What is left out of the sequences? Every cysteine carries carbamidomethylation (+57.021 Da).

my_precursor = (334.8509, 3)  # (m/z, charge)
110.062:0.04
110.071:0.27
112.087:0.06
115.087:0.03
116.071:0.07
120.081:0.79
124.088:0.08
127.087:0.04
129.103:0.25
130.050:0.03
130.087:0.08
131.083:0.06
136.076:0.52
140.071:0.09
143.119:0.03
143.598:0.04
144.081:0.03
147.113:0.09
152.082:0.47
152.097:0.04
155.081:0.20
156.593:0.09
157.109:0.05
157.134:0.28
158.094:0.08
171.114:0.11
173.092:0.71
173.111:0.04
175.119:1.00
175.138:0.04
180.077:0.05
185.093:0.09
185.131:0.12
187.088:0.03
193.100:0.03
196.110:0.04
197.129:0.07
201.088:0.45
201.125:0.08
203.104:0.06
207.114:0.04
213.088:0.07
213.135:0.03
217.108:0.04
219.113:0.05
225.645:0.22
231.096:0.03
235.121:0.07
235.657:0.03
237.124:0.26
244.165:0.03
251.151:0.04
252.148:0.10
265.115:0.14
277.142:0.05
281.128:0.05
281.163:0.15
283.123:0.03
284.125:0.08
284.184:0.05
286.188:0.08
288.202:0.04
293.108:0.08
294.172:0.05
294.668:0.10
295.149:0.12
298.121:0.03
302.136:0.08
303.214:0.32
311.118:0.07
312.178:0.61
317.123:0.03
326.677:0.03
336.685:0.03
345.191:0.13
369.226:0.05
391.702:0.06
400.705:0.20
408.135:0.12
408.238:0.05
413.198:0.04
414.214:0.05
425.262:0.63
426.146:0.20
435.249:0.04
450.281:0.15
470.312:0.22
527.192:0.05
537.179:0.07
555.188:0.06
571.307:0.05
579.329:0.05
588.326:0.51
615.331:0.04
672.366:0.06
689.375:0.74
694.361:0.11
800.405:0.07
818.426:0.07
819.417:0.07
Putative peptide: LAETYLHR
Match probability: 0.99
PTMs: none | Molecular formula: C45H71N13O13 | Error: +1.4 ppm | Intensity explained: 52% | Protein match: Probable ATP-dependent RNA helicase DDX6 (DDX6, P26196) | Precursor neutral mass: 1001.531 Da | Residues the ladder does not order: L1-A2
Peak assignments: [(110.071, "Imm-H"), (112.087, "Imm-R-NH3"), (136.076, "Imm-Y"), (156.593, "y2 2+"), (157.109, "y1-H2O"), (157.134, "a2"), (158.094, "y1-NH3"), (173.092, "int(AE-CO)"), (175.119, "y1"), (185.131, "b2"), (201.088, "int(AE)"), (213.135, "y3 2+"), (251.151, "int(LH)"), (284.125, "int(AET-H2O)"), (294.668, "y4 2+"), (295.149, "y2-NH3"), (302.136, "int(AET)"), (312.178, "y2"), (345.191, "y5 2+"), (400.705, "y6-H2O 2+"), (408.238, "y3-NH3"), (414.214, "int(YLH)"), (425.262, "y3"), (571.307, "y4-NH3"), (588.326, "y4"), (689.375, "y5"), (800.405, "y6-H2O"), (818.426, "y6")]

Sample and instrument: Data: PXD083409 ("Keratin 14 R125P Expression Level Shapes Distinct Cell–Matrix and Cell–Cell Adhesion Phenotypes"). The sample under study is from Homo sapiens. Sample conditions: material: integrin adhesion complexes from keratinocytes; time: 72 h culture; extract: DTBP-crosslinked integrin adhesion complex isolation, in-gel trypsin digestion. Protease for the digest: trypsin. For these measurements the instrument was Q Exactive HF.